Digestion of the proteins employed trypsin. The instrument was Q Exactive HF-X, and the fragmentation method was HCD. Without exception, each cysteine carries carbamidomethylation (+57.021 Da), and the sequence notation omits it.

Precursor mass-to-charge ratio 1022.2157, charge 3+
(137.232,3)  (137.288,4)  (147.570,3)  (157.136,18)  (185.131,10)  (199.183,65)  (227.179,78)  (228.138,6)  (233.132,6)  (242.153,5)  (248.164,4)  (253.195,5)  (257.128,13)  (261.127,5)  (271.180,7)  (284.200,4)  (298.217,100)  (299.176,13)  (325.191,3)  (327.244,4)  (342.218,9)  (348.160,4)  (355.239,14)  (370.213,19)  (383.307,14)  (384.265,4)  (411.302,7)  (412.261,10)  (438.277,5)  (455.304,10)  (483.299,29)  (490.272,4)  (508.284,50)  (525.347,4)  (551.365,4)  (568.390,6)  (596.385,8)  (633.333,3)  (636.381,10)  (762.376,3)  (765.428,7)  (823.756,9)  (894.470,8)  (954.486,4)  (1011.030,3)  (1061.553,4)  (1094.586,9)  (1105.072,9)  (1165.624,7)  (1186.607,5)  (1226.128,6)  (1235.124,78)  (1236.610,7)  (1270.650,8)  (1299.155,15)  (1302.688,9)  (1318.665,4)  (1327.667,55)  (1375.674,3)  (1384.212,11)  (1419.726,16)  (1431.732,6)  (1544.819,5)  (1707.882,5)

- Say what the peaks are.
    248.164 y2
  508.284 y4
  636.381 y5
  765.428 y6
  894.470 y7
  1094.586 y9
  1165.624 y10
  1302.688 y11
  1431.732 y12
  1544.819 y13
  1707.882 y14
  954.486 y16²⁺
  1011.030 y17²⁺
  1061.553 y18²⁺
  1105.072 y19²⁺
  1186.607 y20²⁺
  1235.124 y21²⁺
  1270.650 y22²⁺
  1299.155 y23²⁺
  1327.667 y24²⁺
  1384.212 y25²⁺
  1419.726 y26²⁺
  227.179 b2
  298.217 b3
  411.302 b4
  525.347 b6
  596.385 b7
  490.272 y4-H2O
  1226.128 y21-H2O²⁺
  1318.665 y24-H2O²⁺
  199.183 a2
  383.307 a4
  568.390 a7
  157.136 int. IA-CO
  185.131 int. IA
  228.138 int. IGG
  233.132 int. PY-CO
  242.153 int. AIG
  261.127 int. PY
  299.176 int. AIGG
  348.160 int. PYS
  355.239 int. IAIG
  633.333 int. PYSTLA

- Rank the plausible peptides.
  LIAIGGAPYSTLAEYLEHASIEEKPYTK [0.99]

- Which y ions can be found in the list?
  y2, y4, y5, y6, y7, y9, y10, y11, y12, y13, y14, y16, y17, y18, y19, y20, y21, y22, y23, y24, y25 and y26.